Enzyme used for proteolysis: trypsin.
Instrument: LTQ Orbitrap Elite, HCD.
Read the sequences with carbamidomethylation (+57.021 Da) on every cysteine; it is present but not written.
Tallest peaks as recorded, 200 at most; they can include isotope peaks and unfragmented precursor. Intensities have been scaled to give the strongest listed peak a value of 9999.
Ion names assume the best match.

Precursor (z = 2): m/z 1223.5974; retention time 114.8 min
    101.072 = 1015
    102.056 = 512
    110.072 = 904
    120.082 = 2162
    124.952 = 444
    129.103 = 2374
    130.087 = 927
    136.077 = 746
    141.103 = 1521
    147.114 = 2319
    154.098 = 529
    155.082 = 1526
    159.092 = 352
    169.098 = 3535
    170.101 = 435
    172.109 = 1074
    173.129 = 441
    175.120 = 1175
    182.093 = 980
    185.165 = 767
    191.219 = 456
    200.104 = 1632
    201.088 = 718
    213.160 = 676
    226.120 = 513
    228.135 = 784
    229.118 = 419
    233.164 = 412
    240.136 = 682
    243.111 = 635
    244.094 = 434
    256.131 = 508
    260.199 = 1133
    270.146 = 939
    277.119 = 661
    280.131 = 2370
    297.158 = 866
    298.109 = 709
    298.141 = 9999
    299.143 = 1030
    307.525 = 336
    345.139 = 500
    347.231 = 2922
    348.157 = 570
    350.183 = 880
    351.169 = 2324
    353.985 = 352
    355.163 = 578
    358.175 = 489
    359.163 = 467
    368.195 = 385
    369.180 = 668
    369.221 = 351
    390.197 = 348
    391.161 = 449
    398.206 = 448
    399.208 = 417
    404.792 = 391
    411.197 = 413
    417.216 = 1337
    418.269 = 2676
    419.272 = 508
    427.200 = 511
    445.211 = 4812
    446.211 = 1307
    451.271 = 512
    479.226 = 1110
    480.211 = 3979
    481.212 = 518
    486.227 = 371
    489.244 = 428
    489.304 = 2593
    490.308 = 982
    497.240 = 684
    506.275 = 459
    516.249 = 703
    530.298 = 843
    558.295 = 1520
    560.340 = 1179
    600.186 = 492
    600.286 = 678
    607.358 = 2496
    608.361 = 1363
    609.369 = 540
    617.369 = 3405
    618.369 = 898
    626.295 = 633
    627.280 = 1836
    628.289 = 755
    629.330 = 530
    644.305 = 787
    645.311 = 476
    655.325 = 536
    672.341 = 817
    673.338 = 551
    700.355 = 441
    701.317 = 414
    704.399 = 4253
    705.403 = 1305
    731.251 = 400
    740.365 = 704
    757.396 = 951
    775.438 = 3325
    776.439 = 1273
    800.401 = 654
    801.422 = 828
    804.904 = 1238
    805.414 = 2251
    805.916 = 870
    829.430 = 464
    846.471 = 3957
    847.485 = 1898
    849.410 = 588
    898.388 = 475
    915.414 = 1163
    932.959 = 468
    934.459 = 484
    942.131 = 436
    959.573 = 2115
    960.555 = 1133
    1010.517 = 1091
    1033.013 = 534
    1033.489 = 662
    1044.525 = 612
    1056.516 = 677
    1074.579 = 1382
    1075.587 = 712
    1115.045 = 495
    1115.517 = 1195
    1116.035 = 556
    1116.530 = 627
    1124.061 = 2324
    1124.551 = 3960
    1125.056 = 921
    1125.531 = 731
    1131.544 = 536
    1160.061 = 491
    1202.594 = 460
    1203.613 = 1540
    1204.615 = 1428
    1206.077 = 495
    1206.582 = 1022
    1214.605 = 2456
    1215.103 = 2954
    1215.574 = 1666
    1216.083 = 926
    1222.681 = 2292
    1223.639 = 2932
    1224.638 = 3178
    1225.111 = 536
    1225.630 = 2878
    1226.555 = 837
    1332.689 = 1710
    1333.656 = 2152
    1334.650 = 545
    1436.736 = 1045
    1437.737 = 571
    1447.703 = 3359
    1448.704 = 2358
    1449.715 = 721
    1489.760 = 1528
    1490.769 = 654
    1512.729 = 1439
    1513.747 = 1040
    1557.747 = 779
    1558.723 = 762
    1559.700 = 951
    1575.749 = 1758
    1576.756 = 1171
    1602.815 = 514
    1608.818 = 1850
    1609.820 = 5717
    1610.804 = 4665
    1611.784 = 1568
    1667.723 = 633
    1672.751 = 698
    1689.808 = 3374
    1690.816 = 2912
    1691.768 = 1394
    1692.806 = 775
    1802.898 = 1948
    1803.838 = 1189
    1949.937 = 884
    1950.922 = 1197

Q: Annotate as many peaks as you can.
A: y(1) +K = 147.11; y(2) +L = 260.20; y(3) +S = 347.23; y(4) +A = 418.27; y(5) +A = 489.30; y(6) +A = 560.34; y(7) +G = 617.37; y(8) +S = 704.40; y(9) +A = 775.44; y(10) +A = 846.47; y(11) +L = 959.57; y(12) +D = 1074.58; y(13) +E = 1203.61; y(14) +E = 1332.69; y(15) +D = 1447.70; y(16) +Q = 1575.75; y(17) +N = 1689.81; y(18) +L = 1802.90; y(19) +F = 1949.94; y(22) 2+ +PAE = 1124.06; b(2) +QA = 200.10; b(3) +P = 297.16; b(4) +A = 368.20; b(5) +E = 497.24; b(6) +F = 644.31; b(7) +L = 757.40; y(1)-H2O = 129.10; y(1)-NH3 = 130.09; y(16)-H2O = 1557.75; y(16)-NH3 = 1558.72; y(17)-NH3 = 1672.75; y(22)-H2O 2+ = 1115.05; y(22)-NH3 2+ = 1115.52; b(2)-H2O = 182.09; b(3)-NH3 = 280.13; b(4)-H2O = 350.18; b(4)-NH3 = 351.17; b(5)-H2O = 479.23; b(5)-NH3 = 480.21; b(6)-H2O = 626.30; b(6)-NH3 = 627.28; b(7)-NH3 = 740.37; b(11)-NH3 = 1226.56; a(1) = 101.07; a(2) = 172.11; parent-H2O 2+ = 1214.61; internal AP-CO = 141.10; internal AP = 169.10; internal AE = 201.09; internal LN = 228.14; internal DL = 229.12; internal APA = 240.14; internal NQ = 243.11; internal QD = 244.09; internal EF = 277.12; internal PAE = 298.14; internal AEF = 348.16; internal APAE = 369.18; internal PAEF = 445.21; internal PAEFL = 558.30; internal PAEFLN = 672.34; imm E = 102.06; imm F = 120.08; internal AP isotope = 170.10; internal PAE isotope = 299.14; y(4) isotope = 419.27; internal PAEF isotope = 446.21; b(5)-NH3 isotope = 481.21; y(5) isotope = 490.31; y(7) isotope = 618.37; b(6)-NH3 isotope = 628.29; b(6) isotope = 645.31; y(8) isotope = 705.40; y(9) isotope = 776.44; y(12) isotope = 1075.59; y(13) isotope = 1204.62; parent-H2O 2+ isotope = 1215.10; y(15) isotope = 1448.70; y(15) 2nd isotope = 1449.72; y(16) isotope = 1576.76; y(17) isotope = 1690.82

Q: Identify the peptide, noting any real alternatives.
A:
- QAPAEFLNQDEEDLAASGAAASLK	0.99

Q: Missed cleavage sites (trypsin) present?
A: Zero.

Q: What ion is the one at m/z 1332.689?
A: The peak at m/z 1332.689 comes from y(14), that is, the last 14 residues (EEDLAASGAAASLK), charge 1+.